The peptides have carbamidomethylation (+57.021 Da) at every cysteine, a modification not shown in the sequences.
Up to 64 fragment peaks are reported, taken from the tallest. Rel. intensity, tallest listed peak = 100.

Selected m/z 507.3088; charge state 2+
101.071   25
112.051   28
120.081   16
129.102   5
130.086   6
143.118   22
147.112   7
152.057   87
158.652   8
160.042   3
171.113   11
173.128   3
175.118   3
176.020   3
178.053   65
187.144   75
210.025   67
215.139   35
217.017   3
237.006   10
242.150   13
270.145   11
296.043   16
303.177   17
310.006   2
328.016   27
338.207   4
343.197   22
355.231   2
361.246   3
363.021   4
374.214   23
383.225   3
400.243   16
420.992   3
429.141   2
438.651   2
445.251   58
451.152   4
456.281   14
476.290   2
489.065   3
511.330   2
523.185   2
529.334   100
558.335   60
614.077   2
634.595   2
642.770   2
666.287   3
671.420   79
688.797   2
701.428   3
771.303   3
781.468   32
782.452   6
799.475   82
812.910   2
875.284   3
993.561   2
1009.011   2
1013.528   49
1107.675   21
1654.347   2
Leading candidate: TLQLLAAGAR, probability 99%
Mods: none
Chemical formula: C44H80N14O13
Theoretical neutral mass: 1012.6029 Da
From protein: Glycerol-3-phosphate acyltransferase (plsB, P58130)
Measured neutral mass: 1012.603 Da
What each peak is: 175.12 (y1+) | 303.18 (y3+) | 374.21 (y4+) | 445.25 (y5+) | 558.34 (y6+) | 671.42 (y7+) | 799.48 (y8+) | 400.24 (y8++) | 215.14 (b2+) | 343.20 (b3+) | 456.28 (b4+) | 782.45 (y8-NH3+) | 187.14 (a2+) | 242.15 (internal LQ) | 355.23 (internal LQL) | 101.07 (immonium Q)

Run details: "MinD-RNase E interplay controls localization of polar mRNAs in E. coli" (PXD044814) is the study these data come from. Organism: Escherichia coli. The sample: strain: chi1488 (minicell-producing); material: minicells (cell poles); extract: anti-GFP pull-down of MS2-GFP-bound RNA, on-bead tryptic digest. For digestion, trypsin was used. The data come from Q Exactive Plus. Charge deconvolution was applied to those fragments whose charge was readable.